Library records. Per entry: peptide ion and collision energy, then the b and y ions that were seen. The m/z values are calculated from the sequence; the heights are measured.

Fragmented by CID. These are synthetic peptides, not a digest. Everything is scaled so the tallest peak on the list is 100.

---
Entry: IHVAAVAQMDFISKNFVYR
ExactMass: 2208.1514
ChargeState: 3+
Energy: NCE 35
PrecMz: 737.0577
peak_list:
  - mz: 980.011
    intensity: 100
    annotation: "y17²⁺"
  - mz: 930.477
    intensity: 50
    annotation: "y16²⁺"
  - mz: 894.959
    intensity: 17
    annotation: "y15²⁺"
  - mz: 251.150
    intensity: 14
    annotation: "b2"
  - mz: 350.219
    intensity: 11
    annotation: "b3"
  - mz: 859.440
    intensity: 10
    annotation: "y14²⁺"
  - mz: 809.906
    intensity: 10
    annotation: "y13²⁺"
  - mz: 710.358
    intensity: 6
    annotation: "y11²⁺"
  - mz: 587.324
    intensity: 5
    annotation: "y9²⁺"
  - mz: 591.361
    intensity: 4
    annotation: "b6"
  - mz: 774.387
    intensity: 4
    annotation: "y12²⁺"
  - mz: 913.489
    intensity: 3
    annotation: "y7"
  - mz: 492.293
    intensity: 3
    annotation: "b5"
  - mz: 662.398
    intensity: 3
    annotation: "b7"
  - mz: 592.300
    intensity: 3
    annotation: "b11²⁺"
  - mz: 698.362
    intensity: 3
    annotation: "y5"
  - mz: 692.358
    intensity: 2
    annotation: "b13²⁺"
  - mz: 421.256
    intensity: 2
    annotation: "b4"
  - mz: 826.457
    intensity: 2
    annotation: "y6"
  - mz: 1018.027
    intensity: 2
    annotation: "b18²⁺"
  - mz: 584.319
    intensity: 2
    annotation: "y4"
  - mz: 790.457
    intensity: 1
    annotation: "b8"
  - mz: 1048.541
    intensity: 1
    annotation: "y18²⁺"
  - mz: 644.838
    intensity: 1
    annotation: "y10²⁺"
  - mz: 1173.641
    intensity: 1
    annotation: "y9"
  - mz: 457.248
    intensity: 1
    annotation: "y7²⁺"
  - mz: 1036.524
    intensity: 1
    annotation: "b10"
  - mz: 936.495
    intensity: 1
    annotation: "b17²⁺"
  - mz: 1026.573
    intensity: 1
    annotation: "y8"
  - mz: 886.961
    intensity: 1
    annotation: "b16²⁺"
  - mz: 648.842
    intensity: 1
    annotation: "b12²⁺"
  - mz: 413.732
    intensity: 1
    annotation: "y6²⁺"
  - mz: 1183.593
    intensity: 1
    annotation: "b11"
  - mz: 1296.677
    intensity: 1
    annotation: "b12"
  - mz: 437.251
    intensity: 1
    annotation: "y3"
  - mz: 921.497
    intensity: 1
    annotation: "b9"
  - mz: 338.182
    intensity: 1
    annotation: "y2"
  - mz: 513.790
    intensity: 1
    annotation: "y8²⁺"
  - mz: 1288.668
    intensity: 1
    annotation: "y10"
  - mz: 1419.709
    intensity: 1
    annotation: "y11"
  - mz: 756.406
    intensity: 1
    annotation: "b14²⁺"
  - mz: 813.427
    intensity: 1
    annotation: "b15²⁺"
  - mz: 461.252
    intensity: 1
    annotation: "b9²⁺"
  - mz: 219.129
    intensity: 1
    annotation: "y3²⁺"
  - mz: 296.184
    intensity: 1
    annotation: "b6²⁺"
  - mz: 292.663
    intensity: 1
    annotation: "y4²⁺"
  - mz: 211.132
    intensity: 1
    annotation: "b4²⁺"
  - mz: 1618.805
    intensity: 1
    annotation: "y13"
  - mz: 1383.709
    intensity: 1
    annotation: "b13"

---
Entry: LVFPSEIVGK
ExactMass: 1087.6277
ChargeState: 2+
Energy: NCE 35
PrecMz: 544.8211
peak_list:
  - mz: 438.745
    intensity: 100
    annotation: "y8²⁺"
  - mz: 876.483
    intensity: 87
    annotation: "y8"
  - mz: 729.414
    intensity: 54
    annotation: "y7"
  - mz: 213.160
    intensity: 28
    annotation: "b2"
  - mz: 360.228
    intensity: 17
    annotation: "b3"
  - mz: 885.508
    intensity: 2
    annotation: "b8"
  - mz: 632.361
    intensity: 2
    annotation: "y6"
  - mz: 365.211
    intensity: 2
    annotation: "y7²⁺"
  - mz: 204.134
    intensity: 2
    annotation: "y2"
  - mz: 303.203
    intensity: 1
    annotation: "y3"
  - mz: 786.440
    intensity: 1
    annotation: "b7"
  - mz: 975.551
    intensity: 1
    annotation: "y9"
  - mz: 488.279
    intensity: 1
    annotation: "y9²⁺"
  - mz: 457.281
    intensity: 1
    annotation: "b4"
  - mz: 416.287
    intensity: 1
    annotation: "y4"
  - mz: 942.529
    intensity: 1
    annotation: "b9"
  - mz: 673.356
    intensity: 1
    annotation: "b6"
  - mz: 545.329
    intensity: 1
    annotation: "y5"

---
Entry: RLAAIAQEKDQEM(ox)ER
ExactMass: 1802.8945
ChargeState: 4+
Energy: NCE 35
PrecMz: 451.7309
peak_list:
  - mz: 604.764
    intensity: 100
    annotation: "y9²⁺"
  - mz: 427.248
    intensity: 68
    annotation: "b8²⁺"
  - mz: 525.351
    intensity: 64
    annotation: "b5"
  - mz: 640.283
    intensity: 57
    annotation: "y10²⁺"
  - mz: 540.735
    intensity: 47
    annotation: "y8²⁺"
  - mz: 412.166
    intensity: 40
    annotation: "y6²⁺"
  - mz: 412.267
    intensity: 40
    annotation: "b4"
  - mz: 596.388
    intensity: 36
    annotation: "b6"
  - mz: 298.698
    intensity: 27
    annotation: "b6²⁺"
  - mz: 403.512
    intensity: 24
    annotation: "y9³⁺"
  - mz: 476.214
    intensity: 15
    annotation: "y7²⁺"
  - mz: 362.727
    intensity: 10
    annotation: "b7²⁺"
  - mz: 548.809
    intensity: 7
    annotation: "b10²⁺"
  - mz: 263.179
    intensity: 6
    annotation: "b5²⁺"
  - mz: 464.886
    intensity: 5
    annotation: "y11³⁺"
  - mz: 612.838
    intensity: 3
    annotation: "b11²⁺"
  - mz: 677.360
    intensity: 2
    annotation: "b12²⁺"
  - mz: 580.240
    intensity: 2
    annotation: "y4"
  - mz: 354.653
    intensity: 2
    annotation: "y5²⁺"
  - mz: 341.230
    intensity: 2
    annotation: "b3"
  - mz: 304.162
    intensity: 2
    annotation: "y2"
  - mz: 175.119
    intensity: 2
    annotation: "y1"
  - mz: 549.938
    intensity: 1
    annotation: "y14³⁺"
  - mz: 488.565
    intensity: 1
    annotation: "y12³⁺"
  - mz: 366.208
    intensity: 1
    annotation: "b10³⁺"
  - mz: 696.825
    intensity: 1
    annotation: "y11²⁺"
  - mz: 290.623
    intensity: 1
    annotation: "y4²⁺"
  - mz: 724.446
    intensity: 1
    annotation: "b7"
  - mz: 491.296
    intensity: 1
    annotation: "b9²⁺"
  - mz: 732.343
    intensity: 1
    annotation: "y12²⁺"
  - mz: 226.102
    intensity: 1
    annotation: "y3²⁺"
  - mz: 427.191
    intensity: 1
    annotation: "y10³⁺"
  - mz: 708.298
    intensity: 1
    annotation: "y5"
  - mz: 171.118
    intensity: 1
    annotation: "b3²⁺"
  - mz: 206.637
    intensity: 1
    annotation: "b4²⁺"
  - mz: 270.192
    intensity: 1
    annotation: "b2"
  - mz: 512.244
    intensity: 1
    annotation: "y13³⁺"
  - mz: 824.404
    intensity: 1
    annotation: "y14²⁺"
  - mz: 823.325
    intensity: 1
    annotation: "y6"
  - mz: 815.399
    intensity: 1
    annotation: "b14²⁺"
  - mz: 152.584
    intensity: 1
    annotation: "y2²⁺"
  - mz: 451.909
    intensity: 1
    annotation: "b12³⁺"
  - mz: 853.489
    intensity: 1
    annotation: "b8"
  - mz: 951.420
    intensity: 1
    annotation: "y7"